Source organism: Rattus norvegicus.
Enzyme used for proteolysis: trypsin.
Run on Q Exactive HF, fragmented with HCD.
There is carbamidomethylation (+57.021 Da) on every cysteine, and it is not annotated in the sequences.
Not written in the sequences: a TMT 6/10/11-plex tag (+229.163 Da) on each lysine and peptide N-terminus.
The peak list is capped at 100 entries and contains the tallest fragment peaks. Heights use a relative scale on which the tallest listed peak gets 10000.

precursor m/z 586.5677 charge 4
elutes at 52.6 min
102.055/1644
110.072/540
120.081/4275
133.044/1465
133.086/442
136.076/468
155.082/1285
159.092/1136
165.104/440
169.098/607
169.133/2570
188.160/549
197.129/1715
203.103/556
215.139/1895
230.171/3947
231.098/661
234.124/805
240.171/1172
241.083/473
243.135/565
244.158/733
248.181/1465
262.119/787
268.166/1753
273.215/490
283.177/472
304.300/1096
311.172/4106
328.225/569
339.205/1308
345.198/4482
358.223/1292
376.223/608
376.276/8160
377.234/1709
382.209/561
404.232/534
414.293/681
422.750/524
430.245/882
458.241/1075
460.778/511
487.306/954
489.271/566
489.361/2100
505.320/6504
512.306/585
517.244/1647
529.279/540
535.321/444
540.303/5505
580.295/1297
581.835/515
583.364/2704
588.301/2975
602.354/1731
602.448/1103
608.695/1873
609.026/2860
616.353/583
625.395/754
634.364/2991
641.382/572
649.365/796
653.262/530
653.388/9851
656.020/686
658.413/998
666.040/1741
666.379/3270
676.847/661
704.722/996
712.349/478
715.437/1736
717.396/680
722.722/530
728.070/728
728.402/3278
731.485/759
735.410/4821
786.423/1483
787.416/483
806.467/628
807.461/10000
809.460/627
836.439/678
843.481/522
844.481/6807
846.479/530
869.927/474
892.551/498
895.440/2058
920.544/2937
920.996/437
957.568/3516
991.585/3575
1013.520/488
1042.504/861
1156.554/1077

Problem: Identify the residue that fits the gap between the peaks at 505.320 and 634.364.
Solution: Taking the difference yields 129.044, in agreement with glutamate (E), residue mass 129.043.

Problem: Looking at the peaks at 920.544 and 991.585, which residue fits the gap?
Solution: The gap amounts to 71.041; the matching residue is alanine (A) at residue mass 71.037.

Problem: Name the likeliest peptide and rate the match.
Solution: {"FYLPGLAPVNFCTEEK": "near certain, 99%"}

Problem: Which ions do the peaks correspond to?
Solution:
ion	m/z
Imm-E	102.06
Imm-F	120.08
Imm-C(cam)	133.04
Imm-Y	136.08
internal PG	155.08
internal AP	169.10
internal PV-CO	169.13
internal PV	197.13
internal TE-CO	203.10
intact tag	230.17
internal TE	231.10
internal NF-CO	234.12
y2-H2O(2+)	244.16
internal NF	262.12
internal LPG	268.17
internal PVN	311.17
internal PGLA	339.21
y1	376.28
internal APVN	382.21
internal PVNF	458.24
y2-H2O	487.31
y2	505.32
a2	512.31
internal PGLAPV	535.32
b2	540.30
y3-H2O	616.35
a3	625.40
y3	634.36
b3	653.39
y9(2+)	676.85
y4-H2O	717.40
y4	735.41
b5	807.46
a6	892.55
y5	895.44
b6	920.54
b7	991.59
y6	1042.50
y7	1156.55

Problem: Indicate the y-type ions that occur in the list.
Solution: y1, y2, y3, y4, y5, y6, y7 and y9.